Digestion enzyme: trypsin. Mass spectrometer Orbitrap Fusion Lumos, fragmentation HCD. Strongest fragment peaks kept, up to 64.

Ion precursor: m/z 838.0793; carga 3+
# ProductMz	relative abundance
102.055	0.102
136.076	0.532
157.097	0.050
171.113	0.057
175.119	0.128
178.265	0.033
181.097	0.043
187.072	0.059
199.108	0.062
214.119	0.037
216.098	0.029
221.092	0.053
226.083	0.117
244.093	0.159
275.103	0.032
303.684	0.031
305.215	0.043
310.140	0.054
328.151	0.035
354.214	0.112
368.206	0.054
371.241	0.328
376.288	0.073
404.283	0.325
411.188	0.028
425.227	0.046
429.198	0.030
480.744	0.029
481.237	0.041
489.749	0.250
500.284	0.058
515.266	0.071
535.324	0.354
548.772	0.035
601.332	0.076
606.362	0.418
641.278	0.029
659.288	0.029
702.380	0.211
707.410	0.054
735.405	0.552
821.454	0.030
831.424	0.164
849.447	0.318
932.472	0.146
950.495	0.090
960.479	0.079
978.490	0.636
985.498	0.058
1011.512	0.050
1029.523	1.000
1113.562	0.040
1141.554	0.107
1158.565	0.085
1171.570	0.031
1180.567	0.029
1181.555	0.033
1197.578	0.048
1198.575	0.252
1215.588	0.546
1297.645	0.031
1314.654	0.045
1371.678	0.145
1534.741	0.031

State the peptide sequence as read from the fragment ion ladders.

Neutral precursor mass: 2511.216 Da, from m/z 838.0793 at charge 3+.

y series, reading in from the C-terminus, initial value water plus a proton (19.018):
y1 175.119: +156.101 = R
y3 371.241: +196.122 = a mass that would fit P + V
y4 500.284: +129.043 = E
y5 601.332: +101.048 = T
y6 702.380: +101.048 = T
y7 831.424: +129.044 = E
y8 932.472: +101.048 = T
y9 1029.523: +97.051 = P
y10 1158.565: +129.042 = E
y11 1215.588: +57.023 = G
y12 1314.654: +99.066 = V
y13 1371.678: +57.024 = G
y14 1534.741: +163.063 = Y
From the last y ion up to MH+: 977.48 = an unread stretch

b-ion series, N-terminus onward, starting at 1.007 (a proton):
b1 404.283: +403.276 = V with the terminal +304.21
b2 535.324: +131.041 = M
b3 606.362: +71.038 = A
b4 735.405: +129.043 = E
b5 849.447: +114.042 = N
b6 978.490: +129.043 = E
b7 1141.554: +163.064 = Y
b8 1198.575: +57.021 = G
b9 1297.645: +99.070 = V

What the steps support is (tmtpro)-VMAENEYGVGEPTETTE(196.122 Da)R; they leave the rest open.

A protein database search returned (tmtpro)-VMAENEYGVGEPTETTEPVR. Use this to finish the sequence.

PV weighs 196.121, for the gap of 196.122.
The whole peptide comes to 2511.212 Da, against 2511.216 measured.

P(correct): 0.99
Peaks accounted for: 102.055 = E immonium; 136.076 = Y immonium; 157.097 = internal-GV; 171.113 = internal-PT-CO; 175.119 = y1; 181.097 = internal-PT-H2O; 187.072 = internal-GE; 199.108 = internal-PT; 214.119 = internal-GVG; 216.098 = internal-EN-CO; 221.092 = internal-YG; 226.083 = internal-EN-H2O; 244.093 = internal-EN; 305.215 = cleaved tag; 310.140 = internal-EPT-H2O; 328.151 = internal-EPT; 354.214 = y3-NH3; 371.241 = y3; 376.288 = a1; 404.283 = b1; 429.198 = internal-PTET; 500.284 = y4; 515.266 = y9++; 535.324 = b2; 601.332 = y5; 606.362 = b3; 659.288 = internal-PTETTE; 702.380 = y6; 707.410 = a4; 735.405 = b4; 821.454 = a5; 831.424 = y7; 849.447 = b5; 932.472 = y8; 950.495 = a6; 960.479 = b6-H2O; 978.490 = b6; 1011.512 = y9-H2O; 1029.523 = y9; 1113.562 = a7; 1141.554 = b7; 1158.565 = y10; 1180.567 = b8-H2O; 1181.555 = b8-NH3; 1197.578 = y11-H2O; 1198.575 = b8; 1215.588 = y11; 1297.645 = b9; 1314.654 = y12; 1371.678 = y13; 1534.741 = y14